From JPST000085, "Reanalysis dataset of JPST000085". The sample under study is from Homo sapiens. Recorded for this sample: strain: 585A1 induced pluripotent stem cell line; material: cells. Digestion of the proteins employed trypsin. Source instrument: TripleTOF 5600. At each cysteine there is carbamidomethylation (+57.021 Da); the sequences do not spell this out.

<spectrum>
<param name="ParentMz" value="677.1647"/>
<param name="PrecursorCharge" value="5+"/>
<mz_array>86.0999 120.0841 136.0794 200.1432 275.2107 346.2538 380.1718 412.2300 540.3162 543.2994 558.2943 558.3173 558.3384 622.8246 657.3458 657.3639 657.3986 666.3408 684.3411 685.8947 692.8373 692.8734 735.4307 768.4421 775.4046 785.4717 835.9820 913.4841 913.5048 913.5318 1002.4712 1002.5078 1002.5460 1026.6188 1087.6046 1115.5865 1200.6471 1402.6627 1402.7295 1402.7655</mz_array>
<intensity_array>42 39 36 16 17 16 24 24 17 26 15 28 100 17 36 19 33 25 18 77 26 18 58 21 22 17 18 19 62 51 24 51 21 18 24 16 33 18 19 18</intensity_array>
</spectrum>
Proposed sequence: ASLDRPFTNLESAFYSIVGLSSLGAQVPDAKK (90%)
Modified residues: none
Precursor error: +7.5 ppm
Intensity explained: 69%
Backbone bonds with an ion: 18 of 31
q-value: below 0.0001
Protein's organism: Homo sapiens
Residues whose order the peaks leave open: A1-R5, P6-N9, Y15-I17, G24-A25, P28-D29
What each peak is: 86.0999 = L/I immonium, 120.0841 = F immonium, 136.0794 = Y immonium, 275.2107 = y2, 346.2538 = y3, 540.3162 = y5-18, 543.2994 = b5, 558.2943 = b10^2, 558.3173 = y5, 622.8246 = b11^2, 657.3458 = b12-18^2, 657.3639 = y13^2, 657.3986 = y6, 666.3408 = b12^2, 685.8947 = y14^2, 692.8373 = b13-18^2, 735.4307 = y15^2, 768.4421 = y7-17, 775.4046 = b14^2, 785.4717 = y7, 913.5048 = y9, 1002.5078 = b9, 1026.6188 = y10, 1087.6046 = a10, 1115.5865 = b10, 1200.6471 = y12, 1402.7295 = b13